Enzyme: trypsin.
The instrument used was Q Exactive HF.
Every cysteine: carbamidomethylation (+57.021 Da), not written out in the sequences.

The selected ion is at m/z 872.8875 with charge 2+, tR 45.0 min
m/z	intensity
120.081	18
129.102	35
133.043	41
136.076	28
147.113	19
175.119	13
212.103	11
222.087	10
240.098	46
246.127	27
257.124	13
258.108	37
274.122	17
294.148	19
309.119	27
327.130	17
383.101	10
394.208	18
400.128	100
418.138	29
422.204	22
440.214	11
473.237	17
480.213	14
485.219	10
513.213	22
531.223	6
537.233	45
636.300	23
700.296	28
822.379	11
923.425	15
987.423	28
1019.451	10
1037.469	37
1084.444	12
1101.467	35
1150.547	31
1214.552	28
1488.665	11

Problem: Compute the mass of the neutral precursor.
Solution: A neutral mass of 1743.760 Da follows from (m/z − 1.00728) × 2.

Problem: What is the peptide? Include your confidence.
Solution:
- EQCIINTWYGGEM(+15.99)K, probability 0.99

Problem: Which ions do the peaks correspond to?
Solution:
147.113 → y1 +K
294.148 → y2 +M(+15.99)
480.213 → y4 +GE
537.233 → y5 +G
700.296 → y6 +Y
987.423 → y8 +TW
1101.467 → y9 +N
1214.552 → y10 +I
258.108 → b2 +EQ
418.138 → b3 +C
531.223 → b4 +I
129.102 → y1-H2O
473.237 → y5-CH4SO
636.300 → y6-CH4SO
822.379 → y7-CH4SO
923.425 → y8-CH4SO
1037.469 → y9-CH4SO
1084.444 → y9-NH3
1150.547 → y10-CH4SO
240.098 → b2-H2O
400.128 → b3-H2O
513.213 → b4-H2O
246.127 → int CI-CO
274.122 → int CI
133.043 → Imm-C(cam)
136.076 → Imm-Y

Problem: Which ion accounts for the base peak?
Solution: The ion b3-H2O gives the peak at m/z 400.128; it corresponds to the first 3 residues (EQC), charge 1+ after loss of water.

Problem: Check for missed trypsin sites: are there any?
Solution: None were missed.

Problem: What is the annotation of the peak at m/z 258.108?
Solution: The annotation at m/z 258.108 is b2, which stands for the first 2 residues (EQ), charge 1+.

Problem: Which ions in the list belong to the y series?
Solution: y1, y2, y4, y5, y6, y8, y9 and y10.